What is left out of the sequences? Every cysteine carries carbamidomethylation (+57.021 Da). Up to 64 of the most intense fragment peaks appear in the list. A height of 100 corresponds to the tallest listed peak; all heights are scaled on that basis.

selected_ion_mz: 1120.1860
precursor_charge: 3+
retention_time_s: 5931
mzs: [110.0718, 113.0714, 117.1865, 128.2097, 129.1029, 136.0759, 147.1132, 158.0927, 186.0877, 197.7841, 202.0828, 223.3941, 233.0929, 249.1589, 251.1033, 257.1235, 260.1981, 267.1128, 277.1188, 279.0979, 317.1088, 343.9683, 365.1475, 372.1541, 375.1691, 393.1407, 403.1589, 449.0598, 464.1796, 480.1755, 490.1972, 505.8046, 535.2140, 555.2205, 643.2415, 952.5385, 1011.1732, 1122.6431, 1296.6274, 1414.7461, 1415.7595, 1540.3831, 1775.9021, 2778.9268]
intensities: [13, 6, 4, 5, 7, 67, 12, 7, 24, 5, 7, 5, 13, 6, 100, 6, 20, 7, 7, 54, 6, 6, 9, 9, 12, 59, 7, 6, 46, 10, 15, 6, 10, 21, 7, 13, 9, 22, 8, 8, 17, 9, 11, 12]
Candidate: DYNAAYDSNYMYLCTVYEGIHELIAELK
Assignment confidence: 0.90
Chemical formula: C151H220N34O49S2
Ion assignments:
- 251.1033: a_2
- 136.0759: imm(Y)
- 393.1407: b_3
- 279.0979: b_2
- 464.1796: b_4
- 186.0877: int. NA
- 1122.6431: y_10
- 260.1981: y_2
- 110.0718: imm(H)
- 952.5385: y_8
- 147.1132: y_1
- 375.1691: int. LCT
- 535.2140: b_5
- 480.1755: int. YDSN
- 365.1475: a_3
- 1414.7461: y_12
- 158.0927: int. NA-CO
- 129.1029: y_1-H2O
- 202.0828: int. SN
- 317.1088: int. DSN
- 257.1235: int. NAA

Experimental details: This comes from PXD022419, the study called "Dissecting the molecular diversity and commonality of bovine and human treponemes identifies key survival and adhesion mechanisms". Experimental condition: material: cell pellet. Digest: trypsin. The instrument was Q Exactive.